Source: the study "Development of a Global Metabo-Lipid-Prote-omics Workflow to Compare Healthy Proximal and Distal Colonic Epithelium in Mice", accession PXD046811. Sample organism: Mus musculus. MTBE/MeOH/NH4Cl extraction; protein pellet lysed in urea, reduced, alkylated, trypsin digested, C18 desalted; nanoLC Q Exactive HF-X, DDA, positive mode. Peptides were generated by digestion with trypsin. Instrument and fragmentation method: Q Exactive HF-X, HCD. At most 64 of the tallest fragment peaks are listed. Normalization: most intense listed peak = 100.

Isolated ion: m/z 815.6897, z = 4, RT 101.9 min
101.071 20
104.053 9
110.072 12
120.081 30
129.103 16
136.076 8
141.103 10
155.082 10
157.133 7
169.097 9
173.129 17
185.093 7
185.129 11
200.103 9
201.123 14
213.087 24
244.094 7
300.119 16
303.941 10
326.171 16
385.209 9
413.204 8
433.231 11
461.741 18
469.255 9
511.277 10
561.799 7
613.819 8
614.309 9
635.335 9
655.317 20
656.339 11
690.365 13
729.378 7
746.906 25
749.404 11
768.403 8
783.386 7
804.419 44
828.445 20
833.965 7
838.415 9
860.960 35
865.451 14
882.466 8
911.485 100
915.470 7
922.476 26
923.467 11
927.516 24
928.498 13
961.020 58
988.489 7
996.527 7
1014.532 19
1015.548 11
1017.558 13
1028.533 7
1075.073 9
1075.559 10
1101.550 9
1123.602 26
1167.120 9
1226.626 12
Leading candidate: IAEDKTAVVSPDIVTIDLNTFQFSRPVQR
Assignment confidence: 99%
Monoisotopic mass: 3258.7248 Da
Matched intensity: 61%
Neutral mass: 3258.730 Da
Marked peaks: 1017.558 [y_8], 690.365 [y_11²⁺], 746.906 [y_12²⁺], 804.419 [y_13²⁺], 860.960 [y_14²⁺], 911.485 [y_15²⁺], 961.020 [y_16²⁺], 1075.073 [y_18²⁺], 1123.602 [y_19²⁺], 749.404 [y_19³⁺], 1167.120 [y_20²⁺], 185.129 [b_2], 729.378 [b_7], 828.445 [b_8], 927.516 [b_9], 1226.626 [b_12], 613.819 [b_12²⁺], 996.527 [b_10-H2O], 157.133 [a_2], 173.129 [int(VT-CO)], 185.093 [int(SP)], 201.123 [int(VT)], 213.087 [int(PD)], 300.119 [int(SPD)], 326.171 [int(PDI)], 413.204 [int(SPDI)], 101.071 [imm Q], 120.081 [imm F]